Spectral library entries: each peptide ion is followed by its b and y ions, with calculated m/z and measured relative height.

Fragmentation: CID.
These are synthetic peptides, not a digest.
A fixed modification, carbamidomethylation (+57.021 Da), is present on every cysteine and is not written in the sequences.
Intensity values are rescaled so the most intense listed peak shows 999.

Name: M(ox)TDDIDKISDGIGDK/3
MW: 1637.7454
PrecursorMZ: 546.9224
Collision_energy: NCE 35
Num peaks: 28
216.626 54 y(4)(2+)
249.090 81 b(2)
319.161 135 y(3)
346.167 108 y(7)(2+)
364.117 27 b(3)
402.709 81 y(8)(2+)
418.179 54 b(7)(2+)
432.245 108 y(4)
466.756 216 y(9)(2+)
474.721 81 b(8)(2+)
479.144 81 b(4)
489.267 432 y(5)
518.237 162 b(9)(2+)
524.269 270 y(10)(2+)
575.750 162 b(10)(2+)
580.812 459 y(11)(2+)
592.228 54 b(5)
604.294 540 y(6)
638.325 324 y(12)(2+)
689.314 135 b(13)(2+)
691.326 729 y(7)
695.838 999 y(13)(2+)
707.255 108 b(6)
746.362 243 y(14)(2+)
746.827 270 b(14)(2+)
804.410 135 y(8)
835.350 162 b(7)
948.434 81 b(8)

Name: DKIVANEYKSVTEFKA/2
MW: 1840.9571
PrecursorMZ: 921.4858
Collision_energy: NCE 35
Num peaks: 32
357.213 53 b(3)
365.218 79 y(3)
455.256 26 y(8)(2+)
456.282 79 b(4)
494.261 26 y(4)
527.319 79 b(5)
536.787 26 y(9)(2+)
595.309 105 y(5)
601.309 26 y(10)(2+)
624.335 53 b(11)(2+)
658.330 26 y(11)(2+)
694.377 53 y(6)
739.380 53 b(13)(2+)
743.383 79 y(13)(2+)
770.404 131 b(7)
781.409 158 y(7)
799.925 184 y(14)(2+)
812.914 210 b(14)(2+)
863.972 999 y(15)(2+)
876.962 894 b(15)(2+)
909.504 105 y(8)
933.468 79 b(8)
1061.563 105 b(9)
1072.567 131 y(9)
1201.610 79 y(10)
1247.663 131 b(11)
1315.653 158 y(11)
1348.711 79 b(12)
1386.690 237 y(12)
1477.753 237 b(13)
1485.758 131 y(13)
1624.822 105 b(14)

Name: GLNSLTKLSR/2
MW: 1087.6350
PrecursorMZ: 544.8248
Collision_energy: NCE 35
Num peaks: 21
171.113 45 b(2)
175.119 45 y(1)
262.151 157 y(2)
285.156 45 b(3)
359.235 34 y(6)(2+)
372.188 101 b(4)
375.235 281 y(3)
402.751 146 y(7)(2+)
457.769 79 b(9)(2+)
459.772 999 y(8)(2+)
485.272 67 b(5)
503.330 281 y(4)
516.314 112 y(9)(2+)
586.320 67 b(6)
604.378 943 y(5)
714.414 11 b(7)
717.462 337 y(6)
804.494 359 y(7)
827.499 112 b(8)
914.531 67 b(9)
918.537 258 y(8)

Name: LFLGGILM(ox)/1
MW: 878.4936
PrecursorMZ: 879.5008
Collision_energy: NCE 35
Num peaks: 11
279.137 70 y(2)
374.244 20 b(3)
392.221 50 y(3)
431.265 50 b(4)
449.243 60 y(4)
488.287 280 b(5)
506.264 160 y(5)
601.371 999 b(6)
619.348 450 y(6)
714.455 949 b(7)
766.417 60 y(7)

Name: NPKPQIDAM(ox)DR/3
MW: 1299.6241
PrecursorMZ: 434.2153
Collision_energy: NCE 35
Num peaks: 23
175.119 73 y(1)
212.103 31 b(2)
219.129 21 b(4)(2+)
254.613 125 y(4)(2+)
283.158 62 b(5)(2+)
290.146 104 y(2)
312.126 344 y(5)(2+)
339.700 239 b(6)(2+)
340.198 125 b(3)
368.668 208 y(6)(2+)
397.214 406 b(7)(2+)
437.251 62 b(4)
481.224 208 y(8)(2+)
506.250 52 b(9)(2+)
508.218 676 y(4)
545.271 260 y(9)(2+)
563.763 73 b(10)(2+)
565.309 312 b(5)
593.798 447 y(10)(2+)
623.245 999 y(5)
678.393 94 b(6)
736.329 135 y(6)
793.420 21 b(7)